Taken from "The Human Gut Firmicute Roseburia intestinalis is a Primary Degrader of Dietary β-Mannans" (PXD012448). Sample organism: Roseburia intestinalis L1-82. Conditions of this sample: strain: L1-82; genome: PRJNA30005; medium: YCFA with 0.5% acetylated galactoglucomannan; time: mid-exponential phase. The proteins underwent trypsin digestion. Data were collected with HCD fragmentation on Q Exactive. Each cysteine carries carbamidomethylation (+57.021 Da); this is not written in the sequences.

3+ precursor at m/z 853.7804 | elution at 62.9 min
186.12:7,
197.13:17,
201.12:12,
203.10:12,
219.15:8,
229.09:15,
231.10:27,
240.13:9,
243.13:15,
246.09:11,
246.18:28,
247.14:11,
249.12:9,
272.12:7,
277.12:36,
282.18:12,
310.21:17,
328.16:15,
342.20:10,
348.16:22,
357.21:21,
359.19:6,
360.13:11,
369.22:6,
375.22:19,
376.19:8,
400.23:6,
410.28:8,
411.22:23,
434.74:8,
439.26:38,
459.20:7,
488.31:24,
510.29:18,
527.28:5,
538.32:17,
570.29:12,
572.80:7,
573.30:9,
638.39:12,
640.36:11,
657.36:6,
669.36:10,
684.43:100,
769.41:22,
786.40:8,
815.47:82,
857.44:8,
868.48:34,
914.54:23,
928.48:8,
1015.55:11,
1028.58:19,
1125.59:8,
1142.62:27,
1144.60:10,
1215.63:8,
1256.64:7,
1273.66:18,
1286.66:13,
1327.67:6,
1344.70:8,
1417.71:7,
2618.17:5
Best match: TEKPALEVFEAAMNNVMPVLEVK
Chance of being right: 0.99
Bond coverage: 18 of 22
From protein: Small ribosomal subunit protein uS7 (rpsG, C7GG89)
Residues: 61-83
Species: Roseburia intestinalis
Neutral mass: 2558.319 Da
Order taken from the database: T1-E2, P4-A5, P18-V19, V22-K23
Marked peaks:
186.12:7 ?,
197.13:17 int(PV),
201.12:12 ?,
203.10:12 a2,
219.15:8 int(VF-CO),
229.09:15 int(NN),
231.10:27 b2,
240.13:9 ?,
243.13:15 int(LE),
246.09:11 int(MN),
246.18:28 y2,
247.14:11 int(VF),
249.12:9 int(FE-CO),
272.12:7 int(EAA),
277.12:36 int(FE),
282.18:12 int(PAL),
310.21:17 int(PVL),
328.16:15 int(NNV),
342.20:10 int(LEV),
348.16:22 int(FEA),
357.21:21 y3-H2O,
359.19:6 b3,
360.13:11 int(MNN),
369.22:6 ?,
375.22:19 y3,
376.19:8 int(EVF),
400.23:6 ?,
410.28:8 int(KPAL),
411.22:23 int(PALE),
434.74:8 b8^2,
439.26:38 int(PVLE),
459.20:7 int(MNNV),
488.31:24 y4,
510.29:18 int(PALEV),
527.28:5 b5,
538.32:17 int(PVLEV),
570.29:12 ?,
572.80:7 b10^2,
573.30:9 b10^2 M+1,
638.39:12 ?,
640.36:11 b6,
657.36:6 int(PALEVF),
669.36:10 ?,
684.43:100 y6,
769.41:22 b7,
786.40:8 ?,
815.47:82 y7,
857.44:8 ?,
868.48:34 b8,
914.54:23 y8,
928.48:8 ?,
1015.55:11 b9,
1028.58:19 y9,
1125.59:8 y10-NH3,
1142.62:27 y10,
1144.60:10 ?,
1215.63:8 b11,
1256.64:7 y11-NH3,
1273.66:18 y11,
1286.66:13 b12,
1327.67:6 y12-NH3,
1344.70:8 y12,
1417.71:7 b13,
2618.17:5 ?